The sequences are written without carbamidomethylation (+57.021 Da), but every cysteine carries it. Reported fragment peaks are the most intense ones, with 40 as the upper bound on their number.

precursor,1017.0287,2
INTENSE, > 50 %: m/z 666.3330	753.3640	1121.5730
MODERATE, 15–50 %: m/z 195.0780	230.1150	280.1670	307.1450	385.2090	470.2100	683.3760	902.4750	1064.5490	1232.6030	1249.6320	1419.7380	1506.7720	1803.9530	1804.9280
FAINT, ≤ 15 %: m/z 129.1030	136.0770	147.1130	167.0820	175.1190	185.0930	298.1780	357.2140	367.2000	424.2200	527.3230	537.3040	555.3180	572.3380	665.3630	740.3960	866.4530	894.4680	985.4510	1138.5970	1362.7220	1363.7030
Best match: TQPSLSGLQGPTISPVYCK [confident]
Modified residues: only the fixed ones
Monoisotopic mass: 2032.0299 Da
Share of listed intensity explained: 82%
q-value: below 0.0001
Precursor neutral mass: 2032.043 Da
Assigned peaks: y1-H2O = 129.1030 | imm. Y = 136.0770 | y1 = 147.1130 | internal-PS-H2O = 167.0820 | internal-PS = 185.0930 | b2 = 230.1150 | internal-PSL-H2O = 280.1670 | internal-PSL = 298.1780 | y2 = 307.1450 | internal-PSLS = 385.2090 | y3 = 470.2100 | internal-PSLSGL = 555.3180 | y5 = 666.3330 | y6 = 753.3640 | y7 = 866.4530 | b9-H2O = 894.4680 | y17++ = 902.4750 | y9 = 1064.5490 | y10 = 1121.5730 | y11-NH3 = 1232.6030 | y11 = 1249.6320 | y12 = 1362.7220 | y13 = 1419.7380 | y14 = 1506.7720 | y17 = 1803.9530

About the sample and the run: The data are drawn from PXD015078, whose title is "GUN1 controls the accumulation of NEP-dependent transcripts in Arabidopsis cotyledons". The sample originates from Arabidopsis thaliana. Recorded for this sample: strain: Col-0; genotype: wild type; material: seedlings (cotyledons); treatment: lincomycin; time: 6 days after sowing; extract: soluble protein fraction. The sample was digested using trypsin. The measurements were made on Q Exactive.